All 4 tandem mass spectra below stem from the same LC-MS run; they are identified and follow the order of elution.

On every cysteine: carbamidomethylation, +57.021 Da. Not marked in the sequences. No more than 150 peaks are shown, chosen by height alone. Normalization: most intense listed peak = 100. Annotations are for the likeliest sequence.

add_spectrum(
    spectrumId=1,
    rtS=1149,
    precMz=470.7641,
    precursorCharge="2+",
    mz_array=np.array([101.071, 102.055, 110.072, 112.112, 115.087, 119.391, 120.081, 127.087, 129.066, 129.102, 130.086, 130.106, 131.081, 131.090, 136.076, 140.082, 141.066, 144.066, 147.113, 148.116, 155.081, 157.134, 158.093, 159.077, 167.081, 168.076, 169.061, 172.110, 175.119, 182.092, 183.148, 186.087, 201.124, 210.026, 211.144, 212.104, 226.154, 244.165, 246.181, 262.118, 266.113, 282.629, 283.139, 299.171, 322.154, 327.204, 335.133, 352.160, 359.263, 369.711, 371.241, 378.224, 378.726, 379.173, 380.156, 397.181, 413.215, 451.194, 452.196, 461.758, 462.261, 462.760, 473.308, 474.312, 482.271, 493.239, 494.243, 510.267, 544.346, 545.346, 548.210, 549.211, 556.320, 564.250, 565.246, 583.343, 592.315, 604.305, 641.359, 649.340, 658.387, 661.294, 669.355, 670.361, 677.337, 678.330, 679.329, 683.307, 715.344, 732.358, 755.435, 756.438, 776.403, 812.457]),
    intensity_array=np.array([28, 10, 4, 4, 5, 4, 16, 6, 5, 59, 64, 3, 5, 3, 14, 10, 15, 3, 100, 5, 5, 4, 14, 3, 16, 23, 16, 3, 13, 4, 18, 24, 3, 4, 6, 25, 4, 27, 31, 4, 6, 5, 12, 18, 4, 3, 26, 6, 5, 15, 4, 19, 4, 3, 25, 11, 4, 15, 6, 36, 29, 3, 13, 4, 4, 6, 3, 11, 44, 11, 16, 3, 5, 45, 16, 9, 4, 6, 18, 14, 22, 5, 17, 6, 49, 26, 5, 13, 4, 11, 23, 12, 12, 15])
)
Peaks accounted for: y1+ at 147.113; y2+ at 246.181; y3+ at 359.263; y4+ at 473.308; y5+ at 544.346; y6+ at 658.387; y7+ at 755.435; y7++ at 378.224; y8+ at 812.457; b2+ at 186.087; b3+ at 283.139; b4+ at 397.181; y1-H2O+ at 129.102; y1-NH3+ at 130.086; y6-NH3+ at 641.359; y7-NH3++ at 369.711; b2-H2O+ at 168.076; b2-NH3+ at 169.061; b3-NH3+ at 266.113; b4-H2O+ at 379.173; b4-NH3+ at 380.156; b5-NH3+ at 451.194; b6-H2O+ at 564.250; b7-H2O+ at 677.337; b8-H2O+ at 776.403; a1+ at 101.071; a2+ at 158.093; parent-H2O++ at 461.758; internal-GP-CO at 127.087; internal-GP at 155.081; internal-PN at 212.104; internal-ANL at 299.171; internal-NLV at 327.204; internal-NANL at 413.215; internal-PNANL at 510.267; y1-H2O+ M+1 at 130.106; y1-NH3+ M+1 at 131.090; y1+ M+1 at 148.116; y7++ M+1 at 378.726; b5-NH3+ M+1 at 452.196; parent-H2O++ M+1 at 462.261; parent-H2O++ M+2 at 462.760; y4+ M+1 at 474.312; y5+ M+1 at 545.346; y7+ M+1 at 756.438
Leading candidate: QGPNANLVK
Confidence: 99%
Calculated mass: 939.5138 Da | Matched intensity: 68% | Measured neutral mass: 939.514 Da

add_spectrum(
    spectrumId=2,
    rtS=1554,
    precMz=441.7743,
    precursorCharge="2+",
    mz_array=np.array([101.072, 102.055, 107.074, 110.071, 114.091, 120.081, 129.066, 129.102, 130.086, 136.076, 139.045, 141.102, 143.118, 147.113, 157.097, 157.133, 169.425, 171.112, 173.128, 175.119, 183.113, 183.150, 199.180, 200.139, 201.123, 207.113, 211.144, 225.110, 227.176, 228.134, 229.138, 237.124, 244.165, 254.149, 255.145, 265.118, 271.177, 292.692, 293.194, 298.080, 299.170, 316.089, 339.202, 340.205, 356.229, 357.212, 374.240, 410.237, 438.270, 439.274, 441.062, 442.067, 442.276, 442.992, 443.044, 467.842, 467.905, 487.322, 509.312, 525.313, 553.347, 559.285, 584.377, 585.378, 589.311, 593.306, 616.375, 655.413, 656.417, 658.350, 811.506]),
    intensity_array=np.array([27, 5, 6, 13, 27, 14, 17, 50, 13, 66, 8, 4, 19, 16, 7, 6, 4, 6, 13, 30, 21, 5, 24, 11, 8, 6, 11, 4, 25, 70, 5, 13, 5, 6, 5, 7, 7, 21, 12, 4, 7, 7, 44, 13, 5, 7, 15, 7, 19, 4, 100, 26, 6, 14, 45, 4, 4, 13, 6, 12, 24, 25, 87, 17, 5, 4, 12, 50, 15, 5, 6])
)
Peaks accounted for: y1+ at 147.113; y3+ at 374.240; y4+ at 487.322; y4++ at 244.165; y5+ at 584.377; y5++ at 292.692; y6+ at 655.413; y8+ at 811.506; b2+ at 129.066; b3+ at 228.134; b4+ at 299.170; b6+ at 509.312; y1-H2O+ at 129.102; y1-NH3+ at 130.086; y3-H2O+ at 356.229; y3-NH3+ at 357.212; a2+ at 101.072; a3+ at 200.139; a4+ at 271.177; internal-PLQ at 339.202; internal-APLQ at 410.237; internal-PLQV at 438.270; b3+ M+1 at 229.138; y5++ M+1 at 293.194; internal-PLQ M+1 at 340.205; internal-PLQV M+1 at 439.274; y5+ M+1 at 585.378; y6+ M+1 at 656.417
Leading candidate: AGVAPLQVK
Confidence: 99%
Calculated mass: 881.5335 Da | Matched intensity: 46% | Measured neutral mass: 881.534 Da

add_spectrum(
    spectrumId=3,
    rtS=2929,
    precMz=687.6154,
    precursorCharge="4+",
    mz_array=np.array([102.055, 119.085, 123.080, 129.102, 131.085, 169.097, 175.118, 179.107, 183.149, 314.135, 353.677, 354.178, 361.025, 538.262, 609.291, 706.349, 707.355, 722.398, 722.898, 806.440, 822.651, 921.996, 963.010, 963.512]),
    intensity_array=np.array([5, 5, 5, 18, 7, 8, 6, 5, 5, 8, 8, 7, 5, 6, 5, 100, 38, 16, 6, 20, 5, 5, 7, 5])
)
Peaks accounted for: y1+ at 175.118; y4+ at 538.262; y5+ at 609.291; y6+ at 706.349; y6++ at 353.677; b13++ at 722.398; b15++ at 806.440; b18-H2O++ at 963.010; internal-PA at 169.097; imm. E at 102.055; y6+ M+1 at 707.355; b13++ M+1 at 722.898; b18-H2O++ M+1 at 963.512
Leading candidate: KVNVTVDYIRPASPATETVPAFSER
Confidence: 90%
Calculated mass: 2746.4290 Da | Matched intensity: 75% | Measured neutral mass: 2746.432 Da

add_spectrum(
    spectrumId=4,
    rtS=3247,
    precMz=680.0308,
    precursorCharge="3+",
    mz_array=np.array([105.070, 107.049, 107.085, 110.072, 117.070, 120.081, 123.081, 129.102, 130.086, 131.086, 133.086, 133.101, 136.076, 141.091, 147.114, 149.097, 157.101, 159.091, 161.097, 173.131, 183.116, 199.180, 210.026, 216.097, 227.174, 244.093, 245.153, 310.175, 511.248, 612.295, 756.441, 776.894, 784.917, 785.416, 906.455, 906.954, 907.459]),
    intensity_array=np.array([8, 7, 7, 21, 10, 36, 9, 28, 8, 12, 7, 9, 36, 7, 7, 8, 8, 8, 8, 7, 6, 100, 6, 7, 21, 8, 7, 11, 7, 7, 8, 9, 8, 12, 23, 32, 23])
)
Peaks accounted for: y1+ at 147.114; y2+ at 310.175; y4+ at 511.248; y5+ at 612.295; y13++ at 784.917; y15++ at 906.455; b2+ at 227.174; y1-H2O+ at 129.102; y1-NH3+ at 130.086; a2+ at 199.180; internal-NE-CO at 216.097; internal-NE at 244.093; imm. F at 120.081; imm. Y at 136.076; imm. W at 159.091; y13++ M+1 at 785.416; y15++ M+1 at 906.954; y15++ M+2 at 907.459
Leading candidate: LINEWSRPIFGLTSNYK
Confidence: 90%
Calculated mass: 2037.0684 Da | Matched intensity: 70% | Measured neutral mass: 2037.071 Da

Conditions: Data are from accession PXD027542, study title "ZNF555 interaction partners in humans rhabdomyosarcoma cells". Material from Homo sapiens was analysed. Nuclear extracts precleared on Protein A, anti-FLAG affinity purification, FLAG peptide elution, SDS-PAGE, in-gel trypsin digestion; LC-MS/MS on Q Exactive HF; label-free quantification. Sample conditions: strain: TE671; material: nuclear extract; health: rhabdomyosarcoma; genotype: control without bait; treatment: anti-FLAG pull-down; extract: anti-FLAG immunopurified eluate. Protein cleavage by trypsin. Setup: Q Exactive HF, HCD.